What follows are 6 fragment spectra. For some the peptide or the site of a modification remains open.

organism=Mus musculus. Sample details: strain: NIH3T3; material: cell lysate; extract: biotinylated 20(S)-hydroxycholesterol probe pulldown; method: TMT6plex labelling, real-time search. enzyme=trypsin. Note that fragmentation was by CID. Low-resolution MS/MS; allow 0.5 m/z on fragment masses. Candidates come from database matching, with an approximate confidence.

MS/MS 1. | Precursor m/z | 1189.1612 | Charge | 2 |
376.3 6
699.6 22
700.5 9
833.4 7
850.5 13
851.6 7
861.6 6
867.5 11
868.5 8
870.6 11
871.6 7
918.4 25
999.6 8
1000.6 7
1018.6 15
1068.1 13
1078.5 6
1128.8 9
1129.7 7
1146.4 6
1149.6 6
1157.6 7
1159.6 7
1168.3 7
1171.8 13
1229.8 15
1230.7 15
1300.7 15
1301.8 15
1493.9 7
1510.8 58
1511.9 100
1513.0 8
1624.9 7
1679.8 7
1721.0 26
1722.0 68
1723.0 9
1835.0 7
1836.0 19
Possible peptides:
* NEVSLNPLPLATEEGNPLLK[TMT6plex], 0.99
Peak assignments:
376.3 6 "y1"
699.6 22 "y4"
700.5 9 "y4 isotope"
833.4 7 "n/a"
850.5 13 "b8-17"
851.6 7 "b8-17 isotope"
861.6 6 "n/a"
867.5 11 "b8"
868.5 8 "b8 isotope"
870.6 11 "y6"
871.6 7 "y6 isotope"
918.4 25 "y15^2"
999.6 8 "y7"
1000.6 7 "n/a"
1018.6 15 "n/a"
1068.1 13 "y18^2"
1078.5 6 "n/a"
1128.8 9 "y8"
1129.7 7 "y8 isotope"
1146.4 6 "n/a"
1149.6 6 "n/a"
1157.6 7 "n/a"
1159.6 7 "n/a"
1168.3 7 "n/a"
1171.8 13 "n/a"
1229.8 15 "y9"
1230.7 15 "y9 isotope"
1300.7 15 "y10"
1301.8 15 "y10 isotope"
1493.9 7 "y12-17"
1510.8 58 "y12"
1511.9 100 "n/a"
1513.0 8 "n/a"
1624.9 7 "n/a"
1679.8 7 "n/a"
1721.0 26 "y14"
1722.0 68 "n/a"
1723.0 9 "n/a"
1835.0 7 "y15"
1836.0 19 "n/a"

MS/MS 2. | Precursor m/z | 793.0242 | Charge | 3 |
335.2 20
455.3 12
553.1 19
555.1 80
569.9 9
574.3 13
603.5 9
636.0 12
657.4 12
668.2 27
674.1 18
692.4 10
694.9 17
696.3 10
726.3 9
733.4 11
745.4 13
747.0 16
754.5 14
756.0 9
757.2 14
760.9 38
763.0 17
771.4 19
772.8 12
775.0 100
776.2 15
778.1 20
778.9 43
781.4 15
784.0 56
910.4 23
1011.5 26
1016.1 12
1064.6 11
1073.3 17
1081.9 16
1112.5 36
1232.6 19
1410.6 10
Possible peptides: no peptide assigned

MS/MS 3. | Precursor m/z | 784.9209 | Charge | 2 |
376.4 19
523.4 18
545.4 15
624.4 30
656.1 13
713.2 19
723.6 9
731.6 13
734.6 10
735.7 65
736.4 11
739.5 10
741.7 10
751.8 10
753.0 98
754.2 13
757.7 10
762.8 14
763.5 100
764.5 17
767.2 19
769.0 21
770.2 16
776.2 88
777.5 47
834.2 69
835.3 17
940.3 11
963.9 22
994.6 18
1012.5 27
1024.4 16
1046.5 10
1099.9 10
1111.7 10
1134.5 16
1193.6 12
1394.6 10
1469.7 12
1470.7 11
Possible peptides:
* TENLVDSSVTFK[TMT6plex], 0.99
Peak assignments:
376.4 19 "y1"
523.4 18 "y2"
545.4 15 "n/a"
624.4 30 "y3"
656.1 13 "n/a"
713.2 19 "n/a"
723.6 9 "y4"
731.6 13 "n/a"
734.6 10 "y11^2"
735.7 65 "n/a"
736.4 11 "n/a"
739.5 10 "n/a"
741.7 10 "n/a"
751.8 10 "n/a"
753.0 98 "n/a"
754.2 13 "n/a"
757.7 10 "n/a"
762.8 14 "n/a"
763.5 100 "n/a"
764.5 17 "n/a"
767.2 19 "n/a"
769.0 21 "n/a"
770.2 16 "n/a"
776.2 88 "prec-18^2"
777.5 47 "n/a"
834.2 69 "n/a"
835.3 17 "n/a"
940.3 11 "n/a"
963.9 22 "n/a"
994.6 18 "y7-18"
1012.5 27 "y7"
1024.4 16 "n/a"
1046.5 10 "b10"
1099.9 10 "n/a"
1111.7 10 "y8"
1134.5 16 "n/a"
1193.6 12 "b11"
1394.6 10 "n/a"
1469.7 12 "n/a"
1470.7 11 "n/a"

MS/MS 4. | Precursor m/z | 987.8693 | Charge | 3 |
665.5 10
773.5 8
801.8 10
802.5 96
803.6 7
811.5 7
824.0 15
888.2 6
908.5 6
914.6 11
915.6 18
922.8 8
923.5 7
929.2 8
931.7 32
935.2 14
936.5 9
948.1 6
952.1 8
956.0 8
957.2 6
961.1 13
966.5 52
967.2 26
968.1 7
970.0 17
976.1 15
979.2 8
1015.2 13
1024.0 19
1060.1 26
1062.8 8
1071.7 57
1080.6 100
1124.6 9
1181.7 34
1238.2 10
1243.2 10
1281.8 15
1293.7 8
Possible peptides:
* SALQSINEWASQTTDGK[TMT6plex]LPEVTK[TMT6plex], 0.99
Peak assignments:
665.5 10 "y8^2"
773.5 8 "y10^2"
801.8 10 "n/a"
802.5 96 "y5"
803.6 7 "y5 isotope"
811.5 7 "n/a"
824.0 15 "y11^2"
888.2 6 "y12^2"
908.5 6 "n/a"
914.6 11 "n/a"
915.6 18 "y6"
922.8 8 "n/a"
923.5 7 "n/a"
929.2 8 "n/a"
931.7 32 "y13^2"
935.2 14 "y21^3"
936.5 9 "n/a"
948.1 6 "n/a"
952.1 8 "n/a"
956.0 8 "n/a"
957.2 6 "n/a"
961.1 13 "n/a"
966.5 52 "n/a"
967.2 26 "y14^2"
968.1 7 "n/a"
970.0 17 "n/a"
976.1 15 "n/a"
979.2 8 "n/a"
1015.2 13 "b17-18^2"
1024.0 19 "b17^2"
1060.1 26 "y15^2"
1062.8 8 "n/a"
1071.7 57 "b18-18^2"
1080.6 100 "b18^2"
1124.6 9 "y16^2"
1181.7 34 "y17^2"
1238.2 10 "y18^2"
1243.2 10 "b21^2"
1281.8 15 "y19^2"
1293.7 8 "b22^2"

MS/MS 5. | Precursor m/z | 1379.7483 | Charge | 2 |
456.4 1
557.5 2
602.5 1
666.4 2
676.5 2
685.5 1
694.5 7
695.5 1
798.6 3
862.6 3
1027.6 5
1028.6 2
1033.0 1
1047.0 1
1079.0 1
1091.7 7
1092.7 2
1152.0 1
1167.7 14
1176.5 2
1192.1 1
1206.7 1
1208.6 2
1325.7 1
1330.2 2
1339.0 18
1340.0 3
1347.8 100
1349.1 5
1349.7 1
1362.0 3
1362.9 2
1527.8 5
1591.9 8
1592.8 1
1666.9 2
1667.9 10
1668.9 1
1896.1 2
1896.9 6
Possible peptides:
* [TMT6plex]-IITHPNFN[Deamidated]GNTLDNDIM[Oxidation]LIK[TMT6plex], 0.95
Peak assignments:
456.4 1 "b2"
557.5 2 "b3"
602.5 1 "y3"
666.4 2 "n/a"
676.5 2 "n/a"
685.5 1 "n/a"
694.5 7 "b4"
695.5 1 "b4 isotope"
798.6 3 "n/a"
862.6 3 "y5"
1027.6 5 "n/a"
1028.6 2 "n/a"
1033.0 1 "n/a"
1047.0 1 "n/a"
1079.0 1 "n/a"
1091.7 7 "y7"
1092.7 2 "y7 isotope"
1152.0 1 "n/a"
1167.7 14 "b8"
1176.5 2 "n/a"
1192.1 1 "n/a"
1206.7 1 "n/a"
1208.6 2 "n/a"
1325.7 1 "n/a"
1330.2 2 "n/a"
1339.0 18 "n/a"
1340.0 3 "n/a"
1347.8 100 "n/a"
1349.1 5 "n/a"
1349.7 1 "n/a"
1362.0 3 "n/a"
1362.9 2 "n/a"
1527.8 5 "n/a"
1591.9 8 "y12"
1592.8 1 "y12 isotope"
1666.9 2 "n/a"
1667.9 10 "b13"
1668.9 1 "b13 isotope"
1896.1 2 "n/a"
1896.9 6 "b15"

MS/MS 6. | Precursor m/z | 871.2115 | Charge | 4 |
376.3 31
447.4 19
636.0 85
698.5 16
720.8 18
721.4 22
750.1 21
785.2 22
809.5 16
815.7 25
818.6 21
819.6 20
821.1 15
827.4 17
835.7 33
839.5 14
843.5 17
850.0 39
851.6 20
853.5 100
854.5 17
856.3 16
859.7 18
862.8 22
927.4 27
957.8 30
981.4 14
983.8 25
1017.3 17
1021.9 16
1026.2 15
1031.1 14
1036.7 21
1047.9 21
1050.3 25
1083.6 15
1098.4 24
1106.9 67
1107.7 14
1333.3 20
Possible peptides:
* NLTQQLQTTC[Carbamidomethyl]QTVLVNAQGLPQNIQDQAK[TMT6plex], 0.90
Peak assignments:
376.3 31 "y1"
447.4 19 "y2"
636.0 85 "y9^2"
698.5 16 "b6"
720.8 18 "n/a"
721.4 22 "n/a"
750.1 21 "n/a"
785.2 22 "y12^2"
809.5 16 "b7-17"
815.7 25 "b14^2"
818.6 21 "y5"
819.6 20 "n/a"
821.1 15 "n/a"
827.4 17 "n/a"
835.7 33 "n/a"
839.5 14 "n/a"
843.5 17 "n/a"
850.0 39 "n/a"
851.6 20 "n/a"
853.5 100 "n/a"
854.5 17 "n/a"
856.3 16 "b15-18^2"
859.7 18 "n/a"
862.8 22 "n/a"
927.4 27 "y15^2 or b8"
957.8 30 "b17^2"
981.4 14 "n/a"
983.8 25 "y16^2"
1017.3 17 "n/a"
1021.9 16 "b18^2"
1026.2 15 "n/a"
1031.1 14 "n/a"
1036.7 21 "n/a"
1047.9 21 "n/a"
1050.3 25 "b19^2"
1083.6 15 "y18^2"
1098.4 24 "n/a"
1106.9 67 "b20^2"
1107.7 14 "n/a"
1333.3 20 "n/a"